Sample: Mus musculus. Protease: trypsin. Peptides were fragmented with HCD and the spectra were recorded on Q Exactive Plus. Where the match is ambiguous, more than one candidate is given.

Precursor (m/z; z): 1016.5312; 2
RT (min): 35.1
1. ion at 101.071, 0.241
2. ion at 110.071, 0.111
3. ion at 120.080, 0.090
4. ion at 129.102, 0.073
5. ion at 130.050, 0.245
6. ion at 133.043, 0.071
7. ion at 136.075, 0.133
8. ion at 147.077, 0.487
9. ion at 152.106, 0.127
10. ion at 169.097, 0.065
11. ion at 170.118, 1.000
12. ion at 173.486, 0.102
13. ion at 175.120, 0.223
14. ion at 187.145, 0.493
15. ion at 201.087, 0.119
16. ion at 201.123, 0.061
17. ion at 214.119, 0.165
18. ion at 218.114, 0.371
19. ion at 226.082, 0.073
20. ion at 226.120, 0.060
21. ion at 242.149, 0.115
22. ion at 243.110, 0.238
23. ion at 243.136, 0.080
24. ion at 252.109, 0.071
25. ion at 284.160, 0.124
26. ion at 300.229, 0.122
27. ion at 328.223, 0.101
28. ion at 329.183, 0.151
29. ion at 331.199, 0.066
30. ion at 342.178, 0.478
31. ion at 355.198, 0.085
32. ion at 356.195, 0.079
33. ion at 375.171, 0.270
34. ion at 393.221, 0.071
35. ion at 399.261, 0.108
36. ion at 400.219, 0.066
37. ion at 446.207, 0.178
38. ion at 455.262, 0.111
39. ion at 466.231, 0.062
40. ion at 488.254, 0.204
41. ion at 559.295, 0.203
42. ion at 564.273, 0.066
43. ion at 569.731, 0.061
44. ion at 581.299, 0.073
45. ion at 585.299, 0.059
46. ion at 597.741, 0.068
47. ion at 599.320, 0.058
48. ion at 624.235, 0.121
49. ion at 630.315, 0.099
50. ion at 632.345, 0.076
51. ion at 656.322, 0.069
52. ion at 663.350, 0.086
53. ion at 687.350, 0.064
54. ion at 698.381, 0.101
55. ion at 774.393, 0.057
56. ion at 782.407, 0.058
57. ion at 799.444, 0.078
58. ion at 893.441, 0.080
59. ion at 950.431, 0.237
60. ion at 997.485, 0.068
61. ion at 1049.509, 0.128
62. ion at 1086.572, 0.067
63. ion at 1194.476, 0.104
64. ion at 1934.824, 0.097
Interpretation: VNQIGSVTESLQAC[Carbamidomethyl]K[hydroxyisobutyryl]LAQ
Confidence: uncertain
Competing matches: VNQIGSVTESIQAC[Carbamidomethyl]K[hydroxyisobutyryl]LAQ (outside chance)
Leucine and isoleucine cannot be told apart here.
Annotation for the first candidate: imm(Q) at 101.07, y1-NH3 at 130.05, imm(C(cam)) at 133.04, y1 at 147.08, y2-NH3 at 201.09, b2 at 214.12, y2 at 218.11, SLQ internal at 329.18, y3 at 331.20, b3 at 342.18, NQI internal at 356.20, K[hydroxyisobutyryl]LA internal at 399.26, SLQA internal at 400.22, AC[Carbamidomethyl]K[hydroxyisobutyryl] internal at 446.21, b4 at 455.26, C[Carbamidomethyl]K[hydroxyisobutyryl]L internal at 488.25, AC[Carbamidomethyl]K[hydroxyisobutyryl]L internal at 559.30, b6-H2O at 581.30, b6 at 599.32, b7 at 698.38, b8-NH3 at 782.41, y9-H2O at 1086.57